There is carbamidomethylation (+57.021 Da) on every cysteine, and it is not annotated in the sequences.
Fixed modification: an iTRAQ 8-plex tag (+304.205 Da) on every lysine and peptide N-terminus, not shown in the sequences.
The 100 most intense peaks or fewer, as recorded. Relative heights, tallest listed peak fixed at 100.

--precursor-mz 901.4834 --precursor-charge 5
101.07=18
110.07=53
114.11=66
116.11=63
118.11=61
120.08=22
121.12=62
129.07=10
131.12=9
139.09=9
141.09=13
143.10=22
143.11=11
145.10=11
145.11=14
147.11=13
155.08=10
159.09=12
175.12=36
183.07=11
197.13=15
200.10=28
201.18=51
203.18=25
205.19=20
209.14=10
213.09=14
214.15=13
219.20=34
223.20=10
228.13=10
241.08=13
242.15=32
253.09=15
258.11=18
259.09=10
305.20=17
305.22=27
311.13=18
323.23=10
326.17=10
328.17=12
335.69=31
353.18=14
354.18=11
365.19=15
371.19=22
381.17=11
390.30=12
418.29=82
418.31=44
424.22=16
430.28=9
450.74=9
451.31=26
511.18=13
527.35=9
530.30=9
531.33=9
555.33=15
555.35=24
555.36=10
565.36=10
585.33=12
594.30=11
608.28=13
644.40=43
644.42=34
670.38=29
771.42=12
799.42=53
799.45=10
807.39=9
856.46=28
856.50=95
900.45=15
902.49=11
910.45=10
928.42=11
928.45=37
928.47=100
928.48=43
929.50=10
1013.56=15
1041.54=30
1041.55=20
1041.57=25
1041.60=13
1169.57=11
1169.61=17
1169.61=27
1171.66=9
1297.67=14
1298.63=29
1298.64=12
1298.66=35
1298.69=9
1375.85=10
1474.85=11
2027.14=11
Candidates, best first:
* LHDEEIQELQAQIQDQHVQIDVDVSKPDLTAALR - 0.90
Modifications: only the fixed ones; Explained intensity: 44%; Backbone bonds with an ion: 13 of 33; Neutral mass: 4502.381 Da
Peak labels: 101.07 [immonium Q]; 110.07 [immonium H]; 114.11 [tag reporter]; 116.11 [tag reporter]; 118.11 [tag reporter]; 121.12 [tag reporter]; 175.12 [y1]; 335.69 [b3 2+]; 353.18 [int. EIQ-H2O]; 371.19 [int. EIQ]; 390.30 [a1]; 418.29 [b1]; 430.28 [y4]; 527.35 [a2]; 531.33 [y5]; 555.36 [b2]; 644.40 [y6]; 670.38 [b3]; 799.42 [b4]; 856.50 [y8]; 910.45 [b5-H2O]; 928.47 [b5]; 1013.56 [a6]; 1041.55 [b6]; 1169.61 [b7]; 1298.66 [b8]; 2027.14 [y16-H2O]

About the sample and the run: In terms of species, the sample is from Felis catus. Proteolytic enzyme: trypsin. What were the spectra measured on? TripleTOF 5600.